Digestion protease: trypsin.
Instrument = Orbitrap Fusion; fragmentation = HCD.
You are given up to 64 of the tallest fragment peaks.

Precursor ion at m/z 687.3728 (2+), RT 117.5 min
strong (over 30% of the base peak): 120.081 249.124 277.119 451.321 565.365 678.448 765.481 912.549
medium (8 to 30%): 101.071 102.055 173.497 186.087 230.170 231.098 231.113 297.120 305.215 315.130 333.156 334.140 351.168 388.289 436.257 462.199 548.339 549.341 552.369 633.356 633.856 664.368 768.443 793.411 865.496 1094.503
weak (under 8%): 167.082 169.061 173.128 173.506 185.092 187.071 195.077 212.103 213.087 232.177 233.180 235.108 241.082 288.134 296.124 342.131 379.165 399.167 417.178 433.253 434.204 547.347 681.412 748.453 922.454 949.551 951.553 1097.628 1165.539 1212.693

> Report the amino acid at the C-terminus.
Lysine [K].

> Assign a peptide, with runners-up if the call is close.
* FEGQFSINK[TMTpro] - near certain, 99%

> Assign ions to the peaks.
565.365 y2 | 765.481 y4 | 451.321 y1 | 277.119 b2 | 120.081 imm. F | 249.124 a2 | 912.549 y5 | 678.448 y3 | 186.087 internal GQ | 305.215 whole tag | 297.120 internal EGQ-H2O | 334.140 b3 | 548.339 y2-NH3 | 102.055 imm. E | 315.130 internal EGQ | 101.071 imm. Q | 333.156 internal GQF | 462.199 b4 | 169.061 internal EG-H2O | 748.453 y4-NH3 | 1097.628 y7 | 235.108 internal FS | 434.204 a4 | 187.071 internal EG

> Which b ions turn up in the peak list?
b2, b3 and b4.

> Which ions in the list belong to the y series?
y1, y2, y3, y4, y5 and y7.